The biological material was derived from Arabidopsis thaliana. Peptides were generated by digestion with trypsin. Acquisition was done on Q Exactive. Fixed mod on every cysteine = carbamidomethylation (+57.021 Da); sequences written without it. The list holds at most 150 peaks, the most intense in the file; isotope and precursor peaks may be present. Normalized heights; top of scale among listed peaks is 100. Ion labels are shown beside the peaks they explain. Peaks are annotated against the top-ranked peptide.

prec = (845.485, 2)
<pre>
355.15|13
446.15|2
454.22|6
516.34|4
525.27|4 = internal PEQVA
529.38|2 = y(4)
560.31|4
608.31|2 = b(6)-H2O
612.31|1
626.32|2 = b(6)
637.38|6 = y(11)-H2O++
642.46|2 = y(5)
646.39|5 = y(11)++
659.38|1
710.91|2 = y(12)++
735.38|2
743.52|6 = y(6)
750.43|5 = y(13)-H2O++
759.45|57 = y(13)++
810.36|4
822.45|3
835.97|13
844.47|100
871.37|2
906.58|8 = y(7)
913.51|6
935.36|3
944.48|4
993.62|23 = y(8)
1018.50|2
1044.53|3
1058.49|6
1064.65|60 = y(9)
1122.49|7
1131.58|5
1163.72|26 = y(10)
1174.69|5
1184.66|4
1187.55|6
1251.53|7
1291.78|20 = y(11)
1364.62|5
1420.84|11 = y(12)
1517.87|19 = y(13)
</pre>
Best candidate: ATPEQVASYTLKLLR (0.99)
Mods: none
Formula: C76H128N20O23
Theoretical neutral mass: 1688.9461 Da
Explained intensity: 54%
Backbone bonds with an ion: 10 of 14
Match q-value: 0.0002
Precursor neutral mass: 1688.955 Da
Residues whose order the peaks leave open: A1-T2, K12-R15